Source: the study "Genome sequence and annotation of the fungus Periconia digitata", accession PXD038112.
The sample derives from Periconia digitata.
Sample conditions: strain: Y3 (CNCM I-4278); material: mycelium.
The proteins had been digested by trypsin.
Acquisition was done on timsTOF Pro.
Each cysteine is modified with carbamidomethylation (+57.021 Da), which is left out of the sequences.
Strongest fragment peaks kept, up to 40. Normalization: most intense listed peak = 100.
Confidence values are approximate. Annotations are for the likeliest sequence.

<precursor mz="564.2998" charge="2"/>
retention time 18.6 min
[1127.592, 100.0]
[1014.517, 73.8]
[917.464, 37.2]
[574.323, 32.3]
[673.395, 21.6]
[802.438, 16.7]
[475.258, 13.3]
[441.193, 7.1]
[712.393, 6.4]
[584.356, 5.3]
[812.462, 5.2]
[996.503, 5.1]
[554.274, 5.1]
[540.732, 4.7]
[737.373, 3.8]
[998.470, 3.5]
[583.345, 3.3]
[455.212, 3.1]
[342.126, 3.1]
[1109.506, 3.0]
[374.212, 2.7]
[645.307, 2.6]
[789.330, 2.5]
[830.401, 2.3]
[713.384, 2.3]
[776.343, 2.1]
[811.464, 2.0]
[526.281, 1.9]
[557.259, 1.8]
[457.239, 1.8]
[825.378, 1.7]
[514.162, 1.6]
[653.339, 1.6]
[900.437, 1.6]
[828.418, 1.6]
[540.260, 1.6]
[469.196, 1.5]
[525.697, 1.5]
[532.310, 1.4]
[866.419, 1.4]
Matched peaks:
mz,ion
374.212,y4
475.258,y5
574.323,y6
673.395,y7
802.438,y8
917.464,y9
1014.517,y10
455.212,b4
554.274,b5
653.339,b6
900.437,y9-NH3
996.503,y10-H2O
526.281,a5
1127.592,prec
342.126,internal PDE
441.193,internal PDEV
540.260,internal PDEVV
Top hit: LPDEVVTAGAR
Posterior probability: 99%
Modified residues: none | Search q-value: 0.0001 | Species: Periconia digitata